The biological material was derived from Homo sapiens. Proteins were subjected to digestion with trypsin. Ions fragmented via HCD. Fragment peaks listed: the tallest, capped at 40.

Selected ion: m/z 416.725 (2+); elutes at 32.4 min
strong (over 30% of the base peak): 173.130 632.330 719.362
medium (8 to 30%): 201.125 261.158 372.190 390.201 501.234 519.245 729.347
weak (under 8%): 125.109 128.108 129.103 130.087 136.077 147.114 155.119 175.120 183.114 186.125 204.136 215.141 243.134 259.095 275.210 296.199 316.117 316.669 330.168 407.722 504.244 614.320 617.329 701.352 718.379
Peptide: LSLEEGGK - 99%
Modified residues: none; Explained intensity: 93%; Bond coverage: 7 of 7; Precursor neutral mass: 831.435 Da
Ion assignments:
129.10 → y1-H2O
130.09 → y1-NH3
147.11 → y1
173.13 → a2
183.11 → b2-H2O
186.13 → y2-H2O
201.13 → b2
204.14 → y2
215.14 → int(LE-CO)
243.13 → int(LE)
259.10 → int(EE)
261.16 → y3
296.20 → b3-H2O
316.12 → int(EEG)
316.67 → y6 2+
330.17 → int(SLE)
372.19 → y4-H2O
390.20 → y4
407.72 → precursor-H2O 2+
501.23 → y5-H2O
519.25 → y5
614.32 → y6-H2O
632.33 → y6
701.35 → y7-H2O
719.36 → y7